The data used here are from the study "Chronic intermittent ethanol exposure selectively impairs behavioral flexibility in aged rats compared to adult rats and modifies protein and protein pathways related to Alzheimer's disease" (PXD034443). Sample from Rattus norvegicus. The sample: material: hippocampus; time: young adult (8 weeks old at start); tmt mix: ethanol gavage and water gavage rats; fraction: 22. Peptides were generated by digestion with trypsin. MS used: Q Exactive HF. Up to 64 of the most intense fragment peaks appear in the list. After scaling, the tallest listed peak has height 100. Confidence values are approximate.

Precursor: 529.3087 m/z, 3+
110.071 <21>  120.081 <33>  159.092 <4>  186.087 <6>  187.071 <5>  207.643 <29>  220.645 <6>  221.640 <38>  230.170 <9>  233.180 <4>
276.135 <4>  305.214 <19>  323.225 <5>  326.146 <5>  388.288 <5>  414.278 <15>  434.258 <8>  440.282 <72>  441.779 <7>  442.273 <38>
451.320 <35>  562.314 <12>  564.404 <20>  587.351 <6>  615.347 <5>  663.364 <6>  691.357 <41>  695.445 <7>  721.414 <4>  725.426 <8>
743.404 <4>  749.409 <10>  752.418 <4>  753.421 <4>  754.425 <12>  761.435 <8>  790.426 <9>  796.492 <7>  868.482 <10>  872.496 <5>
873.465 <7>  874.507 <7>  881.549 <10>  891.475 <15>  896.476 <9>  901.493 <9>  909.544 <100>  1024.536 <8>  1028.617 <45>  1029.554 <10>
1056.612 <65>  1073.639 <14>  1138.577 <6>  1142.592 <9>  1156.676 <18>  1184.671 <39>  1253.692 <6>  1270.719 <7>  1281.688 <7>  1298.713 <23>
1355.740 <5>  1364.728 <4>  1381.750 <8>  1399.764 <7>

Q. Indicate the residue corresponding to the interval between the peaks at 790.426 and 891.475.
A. The peaks are 101.049 apart, matching threonine (T) with residue mass 101.048.

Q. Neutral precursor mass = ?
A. By the relation M = (m/z − 1.00728) × 3, M is 1584.904 Da.

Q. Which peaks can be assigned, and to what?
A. 451.320 -> y1 +K[+304.2071] | 564.404 -> y2 +L | 695.445 -> y3 +M | 796.492 -> y4 +T | 434.258 -> b1 +[+304.2071]-E | 562.314 -> b2 +Q | 691.357 -> b3 +E | 790.426 -> b4 +V | 891.475 -> b5 +T | 873.465 -> b5-H2O | 663.364 -> a3 | 305.214 -> cleaved tag

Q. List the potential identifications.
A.
#1 [+304.2071]-EQEVTMLK[+304.2071]	99%

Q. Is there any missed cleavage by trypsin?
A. No site was missed.